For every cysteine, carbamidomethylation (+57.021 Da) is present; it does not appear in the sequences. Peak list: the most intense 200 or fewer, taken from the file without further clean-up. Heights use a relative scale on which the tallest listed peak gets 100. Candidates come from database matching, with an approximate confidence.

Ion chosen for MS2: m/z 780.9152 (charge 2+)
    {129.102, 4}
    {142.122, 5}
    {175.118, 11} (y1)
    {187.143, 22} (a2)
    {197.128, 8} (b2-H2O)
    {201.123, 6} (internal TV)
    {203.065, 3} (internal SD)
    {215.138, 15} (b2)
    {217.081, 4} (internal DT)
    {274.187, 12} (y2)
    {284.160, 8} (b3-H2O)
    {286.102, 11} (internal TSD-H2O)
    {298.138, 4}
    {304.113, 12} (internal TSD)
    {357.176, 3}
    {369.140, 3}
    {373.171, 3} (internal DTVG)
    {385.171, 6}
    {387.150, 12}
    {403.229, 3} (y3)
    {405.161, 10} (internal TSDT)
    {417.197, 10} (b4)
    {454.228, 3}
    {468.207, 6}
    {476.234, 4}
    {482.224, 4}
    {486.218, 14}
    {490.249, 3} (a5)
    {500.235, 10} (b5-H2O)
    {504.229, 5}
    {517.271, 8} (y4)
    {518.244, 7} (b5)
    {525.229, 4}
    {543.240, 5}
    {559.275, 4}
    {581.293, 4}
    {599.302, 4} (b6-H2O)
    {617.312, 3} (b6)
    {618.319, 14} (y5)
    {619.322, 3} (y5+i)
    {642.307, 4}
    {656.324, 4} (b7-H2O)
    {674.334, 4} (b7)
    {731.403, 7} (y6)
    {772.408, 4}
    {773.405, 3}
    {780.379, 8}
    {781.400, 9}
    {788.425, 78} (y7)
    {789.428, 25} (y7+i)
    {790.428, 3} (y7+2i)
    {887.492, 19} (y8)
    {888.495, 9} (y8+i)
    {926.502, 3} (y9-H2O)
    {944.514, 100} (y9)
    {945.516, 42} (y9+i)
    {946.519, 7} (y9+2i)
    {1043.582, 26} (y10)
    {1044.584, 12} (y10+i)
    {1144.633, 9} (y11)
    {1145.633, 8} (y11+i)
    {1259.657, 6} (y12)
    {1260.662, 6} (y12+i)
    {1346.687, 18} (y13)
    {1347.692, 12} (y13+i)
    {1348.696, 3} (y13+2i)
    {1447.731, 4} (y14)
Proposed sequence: ITSDTVGVGLTNEVR, secure, 99%
Elemental formula: C65H113N19O25 | Calculated monoisotopic mass: 1559.8155 Da | Precursor error: +0.2 ppm | Explained intensity: 84% | Backbone bonds with an ion: 14 of 14 | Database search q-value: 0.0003 | Order taken from the database: none

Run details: Protein cleavage by trypsin. The mass spectrometer was Orbitrap Astral.